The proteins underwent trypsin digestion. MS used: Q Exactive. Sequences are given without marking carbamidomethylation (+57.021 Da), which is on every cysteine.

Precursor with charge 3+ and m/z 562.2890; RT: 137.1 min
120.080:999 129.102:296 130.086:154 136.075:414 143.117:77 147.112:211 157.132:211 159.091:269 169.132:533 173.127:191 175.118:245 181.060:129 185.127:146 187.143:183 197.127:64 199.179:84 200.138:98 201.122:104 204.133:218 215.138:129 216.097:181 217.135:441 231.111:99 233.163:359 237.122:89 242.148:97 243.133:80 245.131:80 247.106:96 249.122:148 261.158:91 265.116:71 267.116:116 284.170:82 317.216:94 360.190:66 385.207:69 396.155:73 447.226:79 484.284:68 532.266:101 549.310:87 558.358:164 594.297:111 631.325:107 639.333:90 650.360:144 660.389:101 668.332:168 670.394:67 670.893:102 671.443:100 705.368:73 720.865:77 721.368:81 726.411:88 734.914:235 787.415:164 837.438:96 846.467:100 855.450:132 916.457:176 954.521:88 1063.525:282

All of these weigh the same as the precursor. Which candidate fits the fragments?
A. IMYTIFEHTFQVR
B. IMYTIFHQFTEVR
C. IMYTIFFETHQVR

A
Per candidate, the matched b and y ions number 10 for A, 7 for B and 8 for C.

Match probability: 99%
Peak assignments: 120.080 immonium F, 217.135 a2, 136.075 immonium Y, 1063.525 y8, 175.118 y1, 916.457 y7, 787.415 y6, 650.360 y5, 532.266 y8(2+), 639.333 y10(2+), 549.310 y4, 721.368 y11(2+) M+1, 245.131 b2, 720.865 y11(2+), 396.155 MYT internal, 385.207 y6-H2O(2+)
Apparently also in the isolation window: FLQTLEVELESLHK (3+, m/z 562.64): 147.112 y1, 261.158 b2, 284.170 y2, 484.284 y4, 726.411 y6, 855.450 y7, 954.521 y8